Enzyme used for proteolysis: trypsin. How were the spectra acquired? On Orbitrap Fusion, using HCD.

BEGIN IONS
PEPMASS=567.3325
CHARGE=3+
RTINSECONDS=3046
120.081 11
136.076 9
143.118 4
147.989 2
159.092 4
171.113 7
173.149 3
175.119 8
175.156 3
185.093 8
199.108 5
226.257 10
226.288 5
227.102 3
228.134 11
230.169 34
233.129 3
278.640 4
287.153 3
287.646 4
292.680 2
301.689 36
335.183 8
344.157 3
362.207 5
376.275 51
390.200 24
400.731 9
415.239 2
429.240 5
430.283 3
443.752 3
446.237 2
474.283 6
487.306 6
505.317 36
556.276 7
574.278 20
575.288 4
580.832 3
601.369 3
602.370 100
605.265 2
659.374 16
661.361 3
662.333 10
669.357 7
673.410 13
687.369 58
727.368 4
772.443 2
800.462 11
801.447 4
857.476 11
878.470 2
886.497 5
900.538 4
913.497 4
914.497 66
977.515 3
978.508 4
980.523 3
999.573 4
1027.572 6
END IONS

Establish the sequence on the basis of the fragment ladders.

The precursor, m/z 567.3325 with charge state 3+, has neutral mass 1698.976 Da.

y series, C-terminal end first, starting from the mass of water plus a proton (19.018):
y1 376.275: +357.257 = K(+229.16)
y2 505.317: +129.042 = E
y3 602.370: +97.053 = P
y4 673.410: +71.040 = A
y(n) 900.538: +227.128 = perhaps A + R, or L/I + N, or Q + V (order unknown)
Intact peptide (MH+) less the final y ion: 799.44 = an unassigned stretch

Series: b; read from: N-terminus; start: a proton (1.007):
b1 390.200: +389.193 = C(+57.02) with the terminal +229.16
b(n) 687.369: +297.169 = an unassigned stretch
b(n) 857.476: +170.107 = perhaps A + V, or G + L/I (order unknown)
b(n) 914.497: +57.021 = G
b(n) 1027.572: +113.075 = L/I

b 687.369 plus y 900.538 differs from the neutral mass plus two protons by 113.08 = L/I
b 857.476 plus y 900.538 differs from the neutral mass plus two protons by 57.02 = G

Sequence with mass gaps: (+229.16)-C(+57.02)[gap 297.169]LGGLAPEK(+229.16). I and L are not distinguished.

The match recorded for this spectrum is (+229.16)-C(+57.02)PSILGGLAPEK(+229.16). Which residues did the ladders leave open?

PSI accounts for the 297.169 gap (calc. 297.169).
Its calculated mass is 1698.974 Da, and the precursor gives 1698.976.

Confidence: 0.99
Peak labels: 602.37 is y3; 914.50 is b7; 687.37 is b4; 376.28 is y1; 505.32 is y2; 301.69 is y3++; 230.17 is tag ion; 390.20 is b1; 659.37 is a4; 673.41 is y4; 228.13 is int. LGG; 857.48 is b6; 185.09 is int. PS; 669.36 is b4-H2O; 556.28 is b3-H2O; 171.11 is int. LG; 1027.57 is b8; 487.31 is y2-H2O; 362.21 is a1; 886.50 is a7; 199.11 is int. PE-CO; 143.12 is int. LG-CO; 900.54 is y7; 227.10 is int. PE; 292.68 is y3-H2O++